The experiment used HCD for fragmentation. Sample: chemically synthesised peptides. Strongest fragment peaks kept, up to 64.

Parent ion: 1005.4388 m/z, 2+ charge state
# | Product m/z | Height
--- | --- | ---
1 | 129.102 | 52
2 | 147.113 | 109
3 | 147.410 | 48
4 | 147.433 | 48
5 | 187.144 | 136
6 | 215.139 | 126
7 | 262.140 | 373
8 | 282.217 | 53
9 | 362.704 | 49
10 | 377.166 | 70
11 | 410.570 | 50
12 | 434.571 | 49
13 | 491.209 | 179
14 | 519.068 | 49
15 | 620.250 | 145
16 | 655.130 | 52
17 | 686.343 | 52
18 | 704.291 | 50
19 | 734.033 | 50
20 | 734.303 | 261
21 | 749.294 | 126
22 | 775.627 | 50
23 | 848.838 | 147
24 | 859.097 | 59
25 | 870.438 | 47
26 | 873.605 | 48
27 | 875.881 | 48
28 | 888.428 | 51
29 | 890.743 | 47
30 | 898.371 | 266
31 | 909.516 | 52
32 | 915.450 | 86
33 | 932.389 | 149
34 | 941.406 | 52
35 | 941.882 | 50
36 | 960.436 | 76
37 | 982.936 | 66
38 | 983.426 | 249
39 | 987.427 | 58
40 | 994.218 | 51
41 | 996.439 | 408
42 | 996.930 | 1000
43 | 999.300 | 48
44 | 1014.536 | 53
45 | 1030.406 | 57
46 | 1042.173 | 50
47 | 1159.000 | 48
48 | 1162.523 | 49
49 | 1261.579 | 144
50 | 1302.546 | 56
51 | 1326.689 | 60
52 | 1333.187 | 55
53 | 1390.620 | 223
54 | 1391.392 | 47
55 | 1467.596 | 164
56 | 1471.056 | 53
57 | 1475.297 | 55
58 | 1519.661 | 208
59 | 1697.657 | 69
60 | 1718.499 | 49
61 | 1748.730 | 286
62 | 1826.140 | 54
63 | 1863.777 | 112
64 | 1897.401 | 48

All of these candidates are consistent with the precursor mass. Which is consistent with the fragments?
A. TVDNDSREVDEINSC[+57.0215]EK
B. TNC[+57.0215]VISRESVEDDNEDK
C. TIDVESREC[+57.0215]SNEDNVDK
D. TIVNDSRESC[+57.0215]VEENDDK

Option D.

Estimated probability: 99%
Annotation:
996.930	prec-17^2
996.439	prec-18^2
262.140	y2
1748.730	b15
898.371	y15^2
734.303	y12^2
1390.620	b12
1519.661	b13
491.209	y4
1467.596	y12
932.389	b16^2
848.838	y14^2
620.250	y5
1261.579	b11
187.144	a2
215.139	b2
749.294	y6
1863.777	b16
147.113	y1
915.450	b8
377.166	y3
129.102	y1-18
1162.523	b10